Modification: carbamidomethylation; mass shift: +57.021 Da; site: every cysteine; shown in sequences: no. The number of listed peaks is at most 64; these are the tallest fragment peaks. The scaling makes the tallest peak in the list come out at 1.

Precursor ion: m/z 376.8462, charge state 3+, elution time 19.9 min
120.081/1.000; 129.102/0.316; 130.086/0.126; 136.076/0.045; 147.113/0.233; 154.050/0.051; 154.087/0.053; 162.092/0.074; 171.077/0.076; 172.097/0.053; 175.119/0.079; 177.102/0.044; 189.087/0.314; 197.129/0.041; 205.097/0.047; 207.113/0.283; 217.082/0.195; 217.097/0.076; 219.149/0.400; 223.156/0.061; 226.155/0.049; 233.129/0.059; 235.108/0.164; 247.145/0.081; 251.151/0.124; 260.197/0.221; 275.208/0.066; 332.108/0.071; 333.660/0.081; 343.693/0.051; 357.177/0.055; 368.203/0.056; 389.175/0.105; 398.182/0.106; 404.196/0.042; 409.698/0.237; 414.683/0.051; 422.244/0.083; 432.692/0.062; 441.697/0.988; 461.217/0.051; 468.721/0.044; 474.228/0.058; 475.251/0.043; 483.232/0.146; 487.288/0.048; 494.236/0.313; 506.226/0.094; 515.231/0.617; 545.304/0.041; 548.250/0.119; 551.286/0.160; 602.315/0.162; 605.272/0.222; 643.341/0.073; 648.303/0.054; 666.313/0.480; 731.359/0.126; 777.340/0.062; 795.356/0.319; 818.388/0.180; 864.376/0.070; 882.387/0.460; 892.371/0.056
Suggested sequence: VFSEDEM[Oxidation]KK
Reliability: 0.99
Mods: oxidation on M7
Formula: C48H77N11O18S
Mass error: -0.1 ppm
Source protein: Carbamoyl-phosphate synthase [ammonia], mitochondrial (CPS1, P31327)
Residues: 1142-1150
Protein's organism: Homo sapiens
Measured neutral mass: 1127.517 Da
Order not fixed by the main ion series: none
Peak assignments:
- 120.081: Imm-F
- 129.102: y1-H2O
- 130.086: y1-NH3
- 147.113: y1
- 189.087: internal SE-CO
- 207.113: internal FS-CO
- 217.082: internal SE
- 217.097: internal FS-H2O
- 219.149: a2
- 235.108: internal FS
- 247.145: b2
- 275.208: y2
- 332.108: internal SED
- 333.660: y5 2+
- 389.175: y6-H2O 2+
- 398.182: y6 2+
- 409.698: y7-CH4SO 2+
- 422.244: y3
- 432.692: y7-H2O 2+
- 441.697: y7 2+
- 483.232: y8-CH4SO 2+
- 487.288: y4-CH4SO
- 506.226: y8-H2O 2+
- 515.231: y8 2+
- 551.286: y4
- 602.315: y5-CH4SO
- 648.303: y5-H2O
- 666.313: y5
- 731.359: y6-CH4SO
- 777.340: y6-H2O
- 795.356: y6
- 818.388: y7-CH4SO
- 864.376: y7-H2O
- 882.387: y7

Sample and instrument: Sample origin: Homo sapiens. Fragmentation was carried out by HCD.